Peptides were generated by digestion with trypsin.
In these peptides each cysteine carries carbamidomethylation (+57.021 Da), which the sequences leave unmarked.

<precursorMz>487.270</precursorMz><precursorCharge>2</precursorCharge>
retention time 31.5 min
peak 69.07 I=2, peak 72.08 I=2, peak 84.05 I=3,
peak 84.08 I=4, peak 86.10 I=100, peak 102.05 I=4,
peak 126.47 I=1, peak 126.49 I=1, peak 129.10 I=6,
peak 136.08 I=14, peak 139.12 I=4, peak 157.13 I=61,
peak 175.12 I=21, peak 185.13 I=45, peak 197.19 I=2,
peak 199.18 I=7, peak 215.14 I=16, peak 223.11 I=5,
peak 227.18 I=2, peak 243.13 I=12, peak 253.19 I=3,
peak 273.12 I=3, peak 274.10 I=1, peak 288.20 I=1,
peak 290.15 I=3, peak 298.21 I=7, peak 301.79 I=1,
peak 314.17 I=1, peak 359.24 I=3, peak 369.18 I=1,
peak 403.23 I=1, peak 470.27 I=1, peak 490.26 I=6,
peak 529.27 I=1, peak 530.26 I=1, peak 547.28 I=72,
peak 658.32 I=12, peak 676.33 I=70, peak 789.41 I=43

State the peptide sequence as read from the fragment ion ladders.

The precursor, m/z 487.270 with charge state 2+, has neutral mass 972.525 Da.

y ladder, read from the C-terminal end, beginning with water plus a proton (19.018):
y1 175.12: +156.10 = R
y2 290.15: +115.03 = D
y3 403.23: +113.08 = L/I
y4 490.26: +87.03 = S
y5 547.28: +57.02 = G
y6 676.33: +129.05 = E
y7 789.41: +113.08 = L/I
Delta (MH+ - last y): 184.12 = a gap consistent with A + L/I

b-ion series, N-terminus onward, starting at 1.007 (a proton):
b2 185.13: +184.12 = a gap consistent with A + L/I
b3 298.21: +113.08 = L/I

Putting the steps together: [gap 184.12]LEGSLDR. This is not a full sequence. Leu and Ile weigh the same, so both are written L.

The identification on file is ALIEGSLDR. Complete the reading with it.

AL weighs 184.121, for the gap of 184.12.
The whole peptide comes to 972.524 Da, against 972.525 measured.

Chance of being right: 99%
Peaks accounted for: y1+ (175.12); y2+ (290.15); y3+ (403.23); y4+ (490.26); y5+ (547.28); y6+ (676.33); y7+ (789.41); b2+ (185.13); b3+ (298.21); y2-NH3+ (273.12); y5-H2O+ (529.27); y5-NH3+ (530.26); y6-H2O+ (658.32); a2+ (157.13); int LI-CO (199.18); int IE-CO (215.14); int LI (227.18); int IE (243.13); int EGS (274.10); E-H2O immonium (84.05); L/I immonium (86.10); E immonium (102.05)